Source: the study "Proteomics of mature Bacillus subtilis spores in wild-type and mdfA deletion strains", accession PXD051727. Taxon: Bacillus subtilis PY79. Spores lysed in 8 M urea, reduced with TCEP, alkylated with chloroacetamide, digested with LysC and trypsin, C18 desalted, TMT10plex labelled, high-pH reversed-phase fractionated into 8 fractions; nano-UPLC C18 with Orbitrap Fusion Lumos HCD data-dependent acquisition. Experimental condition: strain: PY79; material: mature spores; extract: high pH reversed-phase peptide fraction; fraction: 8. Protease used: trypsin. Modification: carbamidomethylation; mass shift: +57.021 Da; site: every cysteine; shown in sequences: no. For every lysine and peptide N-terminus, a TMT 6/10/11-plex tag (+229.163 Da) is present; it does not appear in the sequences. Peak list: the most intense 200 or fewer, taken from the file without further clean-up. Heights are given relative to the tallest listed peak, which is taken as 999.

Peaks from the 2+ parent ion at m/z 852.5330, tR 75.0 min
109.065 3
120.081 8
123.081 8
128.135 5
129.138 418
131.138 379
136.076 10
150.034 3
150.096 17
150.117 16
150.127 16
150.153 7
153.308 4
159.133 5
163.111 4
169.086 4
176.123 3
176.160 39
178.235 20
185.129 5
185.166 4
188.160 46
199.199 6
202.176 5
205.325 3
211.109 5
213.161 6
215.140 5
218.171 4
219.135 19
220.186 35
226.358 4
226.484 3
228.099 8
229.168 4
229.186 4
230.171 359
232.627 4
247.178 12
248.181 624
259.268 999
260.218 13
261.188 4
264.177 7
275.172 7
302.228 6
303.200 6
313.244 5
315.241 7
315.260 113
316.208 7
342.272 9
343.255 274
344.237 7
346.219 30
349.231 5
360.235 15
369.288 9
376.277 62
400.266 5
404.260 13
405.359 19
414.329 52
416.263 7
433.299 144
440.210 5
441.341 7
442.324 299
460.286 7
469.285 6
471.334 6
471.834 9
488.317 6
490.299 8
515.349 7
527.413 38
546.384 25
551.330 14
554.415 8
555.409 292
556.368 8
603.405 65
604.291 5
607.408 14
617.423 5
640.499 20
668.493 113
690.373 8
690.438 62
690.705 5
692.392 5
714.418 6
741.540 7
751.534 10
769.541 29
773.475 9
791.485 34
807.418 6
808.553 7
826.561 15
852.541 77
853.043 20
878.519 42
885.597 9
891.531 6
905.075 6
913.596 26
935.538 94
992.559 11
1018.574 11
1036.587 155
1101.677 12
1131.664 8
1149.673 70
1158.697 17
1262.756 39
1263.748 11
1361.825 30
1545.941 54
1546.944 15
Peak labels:
- y1 +K, 376.277
- y2 +G, 433.299
- y3 +I, 546.384
- y4 +G, 603.405
- y5 +S, 690.438
- y6 +T, 791.485
- y7 +S, 878.519
- y8 +G, 935.538
- y9 +T, 1036.587
- y10 +I, 1149.673
- y11 +L, 1262.756
- y12 +V, 1361.825
- b1 +L, 343.255
- b2 +V, 442.324
- b3 +L, 555.409
- b4 +I, 668.493
- b5 +T, 769.541
- b6 +G, 826.561
- b7 +S, 913.596
- b9 +TS, 1101.677
- b10 +G, 1158.697
- y6-H2O, 773.475
- y9-H2O, 1018.574
- y10-H2O, 1131.664
- b5-H2O, 751.534
- b6-H2O, 808.553
- a1, 315.260
- a2, 414.329
- a3, 527.413
- a4, 640.499
- a7, 885.597
- prec++, 852.541
- internal-VL-CO, 185.166
- internal-VL, 213.161
- internal-IT, 215.140
- intact tag, 230.171
- reporter ion, 128.135
- reporter ion, 129.138
- reporter ion, 131.138
- prec++ isotope, 853.043
Ranked matches:
1. LVLITGSTSGIGK | firm, 99%
Modifications: only the fixed ones | Chemical formula: C71[13C]8H140N16[15N]2O22 | Intensity explained: 59% | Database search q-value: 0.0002 | From protein: Uncharacterized oxidoreductase YvrD (yvrD, O34782) | Location: 9-21 | Taxon: Bacillus subtilis | Order not fixed by the main ion series: none